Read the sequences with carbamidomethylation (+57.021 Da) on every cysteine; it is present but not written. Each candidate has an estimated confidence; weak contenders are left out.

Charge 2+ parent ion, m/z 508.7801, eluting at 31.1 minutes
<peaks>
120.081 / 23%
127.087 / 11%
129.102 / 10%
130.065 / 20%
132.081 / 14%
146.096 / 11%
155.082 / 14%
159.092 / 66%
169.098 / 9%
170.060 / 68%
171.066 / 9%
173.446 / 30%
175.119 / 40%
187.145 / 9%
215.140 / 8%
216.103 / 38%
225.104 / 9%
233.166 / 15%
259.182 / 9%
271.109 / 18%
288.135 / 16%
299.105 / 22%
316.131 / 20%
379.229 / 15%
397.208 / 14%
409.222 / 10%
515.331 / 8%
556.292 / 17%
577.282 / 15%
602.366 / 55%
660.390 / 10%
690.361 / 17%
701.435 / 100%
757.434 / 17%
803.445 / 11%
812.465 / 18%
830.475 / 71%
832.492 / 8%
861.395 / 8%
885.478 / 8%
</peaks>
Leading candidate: WEVSNLIR
Confidence: 99%
Mods: none
Elemental formula: C46H73N13O13
Monoisotopic mass: 1015.5451 Da
Precursor error: +0.6 ppm
Share of listed intensity explained: 44%
Cleavages seen: 5 of 7
Organism: Fusobacterium nucleatum
Order not fixed by the main ion series: N5-I7
Peak labels: 159.092 -> immonium W | 175.119 -> y1 | 288.135 -> a2 | 316.131 -> b2 | 515.331 -> y4 | 602.366 -> y5 | 701.435 -> y6 | 812.465 -> y7-H2O | 830.475 -> y7

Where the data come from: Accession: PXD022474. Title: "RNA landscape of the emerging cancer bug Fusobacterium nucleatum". Sampled organism(s): Fusobacterium nucleatum subsp. nucleatum ATCC 23726. Sample details: strain: ATCC 23726. Enzymatic digestion was performed using trypsin. The spectra come from Orbitrap Fusion, and fragmentation was by HCD.